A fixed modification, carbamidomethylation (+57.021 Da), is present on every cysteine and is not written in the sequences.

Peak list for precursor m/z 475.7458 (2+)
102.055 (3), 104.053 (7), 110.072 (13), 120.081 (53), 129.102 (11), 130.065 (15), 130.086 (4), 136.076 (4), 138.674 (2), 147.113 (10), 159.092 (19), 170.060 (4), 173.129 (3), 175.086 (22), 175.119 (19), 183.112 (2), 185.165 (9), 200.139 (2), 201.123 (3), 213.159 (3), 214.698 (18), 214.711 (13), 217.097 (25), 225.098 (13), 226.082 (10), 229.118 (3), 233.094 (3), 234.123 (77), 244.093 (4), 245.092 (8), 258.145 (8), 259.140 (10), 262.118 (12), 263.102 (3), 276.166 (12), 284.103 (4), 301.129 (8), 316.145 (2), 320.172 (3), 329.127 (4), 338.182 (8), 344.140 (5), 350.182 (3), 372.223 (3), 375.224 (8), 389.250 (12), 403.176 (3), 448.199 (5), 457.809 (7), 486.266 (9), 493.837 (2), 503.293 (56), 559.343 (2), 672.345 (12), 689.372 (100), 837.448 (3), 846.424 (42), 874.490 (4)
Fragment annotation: 175.119 y1; 276.166 y2; 389.250 y3; 503.293 y4; 689.372 y5; 262.118 b2; 448.199 b3; 259.140 y2-NH3; 372.223 y3-NH3; 486.266 y4-NH3; 672.345 y5-NH3; 245.092 b2-NH3; 234.123 a2; 301.129 WN internal; 120.081 imm. F; 159.092 imm. W
Candidate peptides:
  NFWNITR | confident
Calculated mass: 949.4770 Da
Intensity explained: 57%
Bond coverage: 5 of 6
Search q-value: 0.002
Observed mass: 949.477 Da

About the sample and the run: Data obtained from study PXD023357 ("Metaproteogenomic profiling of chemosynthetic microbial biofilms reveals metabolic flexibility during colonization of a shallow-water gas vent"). Sample conditions: organism: microbial mat metagenome (Epsilon- and Gammaproteobacteria); material: filamentous microbial biofilm; setting: shallow-water marine gas vent, about 3 m depth; extract: total protein, Laemmli buffer and urea, in-gel trypsin digest; method: label-free nanoLC-MS/MS, C18, Q Exactive HF, data-dependent acquisition. Digest: trypsin.